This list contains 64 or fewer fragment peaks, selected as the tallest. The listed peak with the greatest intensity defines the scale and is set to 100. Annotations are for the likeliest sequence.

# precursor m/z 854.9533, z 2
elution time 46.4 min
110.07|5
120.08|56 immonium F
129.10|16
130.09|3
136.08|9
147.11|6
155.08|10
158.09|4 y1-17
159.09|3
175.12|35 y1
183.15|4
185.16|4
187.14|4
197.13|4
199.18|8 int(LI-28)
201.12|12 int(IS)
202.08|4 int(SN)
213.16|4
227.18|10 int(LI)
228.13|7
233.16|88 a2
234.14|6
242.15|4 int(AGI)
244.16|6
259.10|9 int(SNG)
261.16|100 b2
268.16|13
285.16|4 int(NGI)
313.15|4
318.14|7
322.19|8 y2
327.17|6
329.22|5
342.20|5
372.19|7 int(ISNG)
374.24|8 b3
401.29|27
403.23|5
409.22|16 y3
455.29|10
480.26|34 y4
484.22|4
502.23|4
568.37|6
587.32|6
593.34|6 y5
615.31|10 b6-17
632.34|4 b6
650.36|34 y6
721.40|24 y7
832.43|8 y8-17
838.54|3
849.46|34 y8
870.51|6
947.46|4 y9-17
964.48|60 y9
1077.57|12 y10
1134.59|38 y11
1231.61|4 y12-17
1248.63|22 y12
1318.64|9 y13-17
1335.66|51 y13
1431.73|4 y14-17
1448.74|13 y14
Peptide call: FLISNGIDQAGIASFR
Conf.: 99%
Modifications: none
Formula: C77H121N21O23
Monoisotopic mass: 1707.8944 Da
Precursor mass error: -1.4 ppm
Share of listed intensity explained: 79%
Bond coverage: 14 of 15
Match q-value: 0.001
Order not shown by the fragments: F1-L2

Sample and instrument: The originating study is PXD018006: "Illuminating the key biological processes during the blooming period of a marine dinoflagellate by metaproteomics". This one is from Prorocentrum donghaiense. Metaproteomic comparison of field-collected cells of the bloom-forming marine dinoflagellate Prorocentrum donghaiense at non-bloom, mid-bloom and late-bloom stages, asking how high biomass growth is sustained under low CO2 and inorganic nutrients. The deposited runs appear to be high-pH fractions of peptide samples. Conditions of this sample: material: cells (field phytoplankton); setting: coastal sea, dinoflagellate bloom area; extract: tryptic peptides, high-pH reversed-phase fraction. Proteolysis was carried out with trypsin. The peptide ions were fragmented by HCD; the mass spectrometer was Q Exactive HF.